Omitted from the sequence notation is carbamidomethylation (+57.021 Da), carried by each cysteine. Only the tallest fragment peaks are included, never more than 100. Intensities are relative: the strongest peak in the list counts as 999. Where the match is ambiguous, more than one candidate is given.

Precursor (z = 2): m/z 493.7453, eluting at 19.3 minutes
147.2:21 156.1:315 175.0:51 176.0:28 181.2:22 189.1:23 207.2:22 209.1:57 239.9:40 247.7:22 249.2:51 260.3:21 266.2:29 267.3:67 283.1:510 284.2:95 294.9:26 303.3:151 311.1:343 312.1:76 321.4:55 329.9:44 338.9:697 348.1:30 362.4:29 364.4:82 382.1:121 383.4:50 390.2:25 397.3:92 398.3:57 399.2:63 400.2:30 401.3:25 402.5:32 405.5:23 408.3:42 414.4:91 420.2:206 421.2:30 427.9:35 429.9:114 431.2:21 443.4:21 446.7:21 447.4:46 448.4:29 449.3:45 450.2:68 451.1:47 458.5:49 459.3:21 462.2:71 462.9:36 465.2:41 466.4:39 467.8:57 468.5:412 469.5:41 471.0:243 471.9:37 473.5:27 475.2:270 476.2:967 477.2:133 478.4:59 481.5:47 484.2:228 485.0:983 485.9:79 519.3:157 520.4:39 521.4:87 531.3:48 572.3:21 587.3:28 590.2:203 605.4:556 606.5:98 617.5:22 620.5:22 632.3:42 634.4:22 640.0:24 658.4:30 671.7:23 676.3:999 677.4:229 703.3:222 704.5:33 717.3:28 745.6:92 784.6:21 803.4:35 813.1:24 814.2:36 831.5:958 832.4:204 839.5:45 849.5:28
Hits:
  FYAHALQH [99%]
Modifications: none
Molecular formula: C47H63N13O11
Monoisotopic mass: 985.4770 Da
Precursor mass error: -1.0 ppm
Backbone bonds with an ion: 7 of 7
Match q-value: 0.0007
Neutral mass: 985.476 Da
Residues the ladder does not order: none
Peak labels: 156.1 -> y1, 397.3 -> y3, 468.5 -> y4, 605.4 -> y5, 303.3 -> y5^2+, 676.3 -> y6, 338.9 -> y6^2+, 839.5 -> y7, 420.2 -> y7^2+, 311.1 -> b2, 382.1 -> b3, 519.3 -> b4, 590.2 -> b5, 703.3 -> b6, 831.5 -> b7, 572.3 -> b5-18, 283.1 -> a2, 485.0 -> precursor-18^2+, 469.5 -> y4 iso1, 520.4 -> b4 iso1, 606.5 -> y5 iso1, 677.4 -> y6 iso1, 704.5 -> b6 iso1, 832.4 -> b7 iso1

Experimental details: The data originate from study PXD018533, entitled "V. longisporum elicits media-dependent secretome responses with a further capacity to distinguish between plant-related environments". The sample was obtained from Verticillium longisporum. The sample: strain: Vl43; material: culture supernatant (exoproteome); medium: simulated xylem medium; time: 4 days in test medium after 4 days pre-culture. Digested with trypsin. Fragmentation was carried out by CID, with LTQ Orbitrap Velos as the instrument. Fragment tolerance: 0.5 m/z.